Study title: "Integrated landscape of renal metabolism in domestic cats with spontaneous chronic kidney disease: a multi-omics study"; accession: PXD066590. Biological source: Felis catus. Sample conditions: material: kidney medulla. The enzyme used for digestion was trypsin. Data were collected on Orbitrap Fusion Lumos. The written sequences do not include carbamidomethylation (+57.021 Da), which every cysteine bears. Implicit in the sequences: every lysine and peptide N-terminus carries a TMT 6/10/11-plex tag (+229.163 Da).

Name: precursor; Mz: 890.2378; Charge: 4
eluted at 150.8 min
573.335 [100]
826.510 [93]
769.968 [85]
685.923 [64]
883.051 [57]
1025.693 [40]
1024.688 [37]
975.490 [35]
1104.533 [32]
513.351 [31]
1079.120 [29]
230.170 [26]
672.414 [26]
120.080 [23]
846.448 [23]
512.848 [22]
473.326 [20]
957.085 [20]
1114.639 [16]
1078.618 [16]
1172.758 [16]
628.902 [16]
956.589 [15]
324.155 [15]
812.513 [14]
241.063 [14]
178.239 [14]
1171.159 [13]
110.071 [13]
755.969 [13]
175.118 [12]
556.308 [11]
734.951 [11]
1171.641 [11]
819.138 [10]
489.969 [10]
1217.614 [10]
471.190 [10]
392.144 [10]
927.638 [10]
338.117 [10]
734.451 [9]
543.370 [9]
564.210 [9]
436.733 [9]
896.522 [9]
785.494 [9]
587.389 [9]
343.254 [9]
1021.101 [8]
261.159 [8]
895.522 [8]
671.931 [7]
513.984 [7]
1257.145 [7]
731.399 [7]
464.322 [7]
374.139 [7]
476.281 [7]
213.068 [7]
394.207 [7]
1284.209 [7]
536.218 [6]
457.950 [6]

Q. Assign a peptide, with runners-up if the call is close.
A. LSLELGGKNPAIIFEDANLEECIPTTVR
How sure: firm, 99%

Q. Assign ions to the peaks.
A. 120.08 imm. F; 175.12 y1; 230.17 cleaved tag; 261.16 IF internal; 343.25 b1; 392.14 FED internal; 476.28 y4; 543.37 b3; 556.31 y5-NH3; 573.34 y5; 628.90 b8(2+); 672.41 b4; 685.92 b9(2+); 734.45 b10(2+); 734.95 b10(2+) iso1; 769.97 b11(2+); 785.49 b5; 826.51 b12(2+); 846.45 y7; 883.05 b13(2+); 956.59 b14(2+); 957.09 b14(2+) iso1; 975.49 y8; 1021.10 b15(2+); 1078.62 b16(2+); 1079.12 b16(2+) iso1; 1104.53 y9; 1171.16 b18(2+); 1217.61 y10